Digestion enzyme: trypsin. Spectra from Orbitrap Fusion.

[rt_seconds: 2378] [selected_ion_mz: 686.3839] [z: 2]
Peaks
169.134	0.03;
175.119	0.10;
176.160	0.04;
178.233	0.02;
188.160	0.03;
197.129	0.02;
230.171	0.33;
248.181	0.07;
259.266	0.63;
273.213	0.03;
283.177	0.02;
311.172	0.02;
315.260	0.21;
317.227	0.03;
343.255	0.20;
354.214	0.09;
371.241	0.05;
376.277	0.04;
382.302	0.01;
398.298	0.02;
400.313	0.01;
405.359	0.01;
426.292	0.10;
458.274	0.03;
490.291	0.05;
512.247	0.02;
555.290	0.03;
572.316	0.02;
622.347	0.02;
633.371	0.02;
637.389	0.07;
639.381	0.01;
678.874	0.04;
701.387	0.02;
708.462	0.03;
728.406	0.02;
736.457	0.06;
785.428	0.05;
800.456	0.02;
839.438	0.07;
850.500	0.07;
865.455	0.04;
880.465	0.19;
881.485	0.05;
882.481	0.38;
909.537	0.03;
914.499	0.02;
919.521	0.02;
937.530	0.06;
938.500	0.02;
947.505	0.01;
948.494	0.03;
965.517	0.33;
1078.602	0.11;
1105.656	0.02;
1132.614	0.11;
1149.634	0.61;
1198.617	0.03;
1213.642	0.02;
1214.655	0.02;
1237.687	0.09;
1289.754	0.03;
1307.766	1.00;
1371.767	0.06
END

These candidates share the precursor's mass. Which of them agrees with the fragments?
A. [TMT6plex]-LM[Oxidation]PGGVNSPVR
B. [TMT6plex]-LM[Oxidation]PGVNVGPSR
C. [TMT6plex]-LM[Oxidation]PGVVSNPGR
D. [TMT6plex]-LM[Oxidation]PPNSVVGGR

A fits best.

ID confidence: 99%
Identified fragments:
mz,ion
882.481,y9
230.171,intact tag
965.517,y10-64
315.260,a1
343.255,b1
426.292,b2-64
175.119,y1
354.214,y3-17
850.500,b7-64
637.389,b5-64
937.530,b8-64
1371.767,precursor
736.457,b6-64
785.428,y8
490.291,b2
371.241,y3
865.455,y9-17
458.274,y4
555.290,y5-17
728.406,y7
800.456,b6
701.387,b5
572.316,y5
512.247,int. PGGVNS
311.172,int. PGGV
914.499,b7